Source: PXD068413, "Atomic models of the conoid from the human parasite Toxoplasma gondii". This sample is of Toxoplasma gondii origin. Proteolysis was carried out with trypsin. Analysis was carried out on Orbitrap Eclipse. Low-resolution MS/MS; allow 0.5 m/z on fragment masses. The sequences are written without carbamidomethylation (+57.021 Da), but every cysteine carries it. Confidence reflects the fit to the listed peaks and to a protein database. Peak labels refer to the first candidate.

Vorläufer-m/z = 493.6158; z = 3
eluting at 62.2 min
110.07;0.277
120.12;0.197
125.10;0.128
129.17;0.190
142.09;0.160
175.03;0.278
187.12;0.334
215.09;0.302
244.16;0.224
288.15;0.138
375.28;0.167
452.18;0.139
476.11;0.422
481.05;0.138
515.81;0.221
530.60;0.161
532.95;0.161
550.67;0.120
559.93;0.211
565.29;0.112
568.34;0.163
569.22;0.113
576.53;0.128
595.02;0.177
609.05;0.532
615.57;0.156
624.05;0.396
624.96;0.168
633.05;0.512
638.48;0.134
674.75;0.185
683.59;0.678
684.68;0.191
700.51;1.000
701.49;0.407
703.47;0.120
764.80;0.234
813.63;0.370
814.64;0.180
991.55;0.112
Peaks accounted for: 175.03: y1, 288.15: y2, 700.51: y6, 813.63: y7, 476.11: y8(2+), 532.95: y9(2+), 568.34: y10(2+), 633.05: y11(2+), 683.59: y12(2+), 215.09: b2, 624.05: y11-H2O(2+), 187.12: a2, 110.07: H immonium, 701.49: y6 isotope, 814.64: y7 isotope
Candidates:
1) LTEANHIGEILLR (toss-up, 50%)
2) LTEANHIGELLLR (toss-up, 50%)
Mass alone cannot separate the I and L versions.
Observed mass: 1477.826 Da